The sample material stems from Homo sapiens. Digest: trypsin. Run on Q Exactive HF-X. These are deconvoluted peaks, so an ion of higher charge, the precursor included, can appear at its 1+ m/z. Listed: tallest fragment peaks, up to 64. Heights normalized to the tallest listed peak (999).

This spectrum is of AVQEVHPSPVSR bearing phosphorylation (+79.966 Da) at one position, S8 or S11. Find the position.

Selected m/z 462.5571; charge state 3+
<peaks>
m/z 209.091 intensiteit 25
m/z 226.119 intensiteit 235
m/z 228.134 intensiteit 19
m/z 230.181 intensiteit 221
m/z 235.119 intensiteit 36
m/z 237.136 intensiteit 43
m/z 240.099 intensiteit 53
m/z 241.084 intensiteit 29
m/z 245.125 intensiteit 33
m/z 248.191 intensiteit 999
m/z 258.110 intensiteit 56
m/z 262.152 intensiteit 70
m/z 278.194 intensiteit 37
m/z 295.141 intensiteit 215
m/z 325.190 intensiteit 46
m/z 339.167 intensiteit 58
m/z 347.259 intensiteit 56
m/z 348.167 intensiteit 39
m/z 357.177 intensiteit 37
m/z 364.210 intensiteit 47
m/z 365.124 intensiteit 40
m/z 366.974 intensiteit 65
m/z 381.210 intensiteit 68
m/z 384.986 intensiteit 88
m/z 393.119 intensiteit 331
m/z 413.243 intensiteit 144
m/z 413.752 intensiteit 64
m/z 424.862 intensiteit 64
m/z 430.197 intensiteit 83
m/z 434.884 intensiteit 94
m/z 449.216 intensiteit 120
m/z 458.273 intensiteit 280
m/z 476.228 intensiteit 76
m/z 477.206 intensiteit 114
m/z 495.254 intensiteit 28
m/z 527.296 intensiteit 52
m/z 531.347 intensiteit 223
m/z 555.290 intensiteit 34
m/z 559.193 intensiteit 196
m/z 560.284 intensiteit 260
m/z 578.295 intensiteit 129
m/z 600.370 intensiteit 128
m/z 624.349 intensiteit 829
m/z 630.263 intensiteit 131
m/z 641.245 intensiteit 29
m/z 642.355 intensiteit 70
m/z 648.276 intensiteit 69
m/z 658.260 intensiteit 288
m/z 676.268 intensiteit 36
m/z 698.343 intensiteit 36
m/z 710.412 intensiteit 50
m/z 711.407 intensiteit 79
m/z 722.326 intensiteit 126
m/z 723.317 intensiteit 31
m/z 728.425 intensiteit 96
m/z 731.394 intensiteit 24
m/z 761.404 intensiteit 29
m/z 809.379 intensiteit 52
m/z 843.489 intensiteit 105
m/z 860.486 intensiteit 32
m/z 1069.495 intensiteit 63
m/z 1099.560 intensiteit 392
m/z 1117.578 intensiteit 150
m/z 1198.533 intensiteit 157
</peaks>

On the basis of y2 at 262.152 and y4 at 458.273, the site that fits is S8, not S11. The modified site is S8, giving AVQEVHPS(+79.97)PVSR.

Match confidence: 0.99
Ion assignments:
  245.125 y2-NH3
  262.152 y2
  339.167 internal VQE-H2O
  357.177 internal VQE
  381.210 y7-H3PO4++
  430.197 y7++
  458.273 y4
  527.296 y5-H3PO4
  624.349 y6-H3PO4
  722.326 y6
  761.404 b7
  1069.495 y9-H2O
  1117.578 y10-H3PO4
  1198.533 y10-NH3